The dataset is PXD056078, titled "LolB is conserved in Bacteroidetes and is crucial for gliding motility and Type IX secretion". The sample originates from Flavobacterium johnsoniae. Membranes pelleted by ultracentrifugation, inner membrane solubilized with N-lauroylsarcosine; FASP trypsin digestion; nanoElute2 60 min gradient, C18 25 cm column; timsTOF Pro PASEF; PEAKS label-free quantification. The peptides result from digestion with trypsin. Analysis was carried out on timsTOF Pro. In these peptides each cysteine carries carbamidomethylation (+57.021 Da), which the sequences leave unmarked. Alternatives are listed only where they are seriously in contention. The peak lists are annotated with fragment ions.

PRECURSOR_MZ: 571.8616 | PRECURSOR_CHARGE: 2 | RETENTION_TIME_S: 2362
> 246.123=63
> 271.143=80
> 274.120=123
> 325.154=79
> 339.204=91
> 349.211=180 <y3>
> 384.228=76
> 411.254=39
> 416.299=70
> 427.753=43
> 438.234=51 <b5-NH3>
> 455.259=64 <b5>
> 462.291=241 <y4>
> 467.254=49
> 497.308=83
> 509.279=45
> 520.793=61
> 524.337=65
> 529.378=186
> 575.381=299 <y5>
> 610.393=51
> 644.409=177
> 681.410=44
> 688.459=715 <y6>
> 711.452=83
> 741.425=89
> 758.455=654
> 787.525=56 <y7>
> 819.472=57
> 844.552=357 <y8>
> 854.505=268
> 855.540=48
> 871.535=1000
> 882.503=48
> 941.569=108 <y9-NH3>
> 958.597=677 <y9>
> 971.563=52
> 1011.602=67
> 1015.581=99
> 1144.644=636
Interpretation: ALNGVILITTK, probability 99%
Molecular formula: C52H95N13O15 | Calculated mass: 1141.7071 Da | Matched intensity: 38% | Cleavages seen: 7 of 10 | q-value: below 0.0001 | Stretches of unproven order: A1-L2, T9-K11
Likely interfering peptide: SWLNDLKLR (2+, m/z 572.83): b2 274.120, y3 416.299, y4 529.378, y5 644.409, y6 758.455, y7 871.535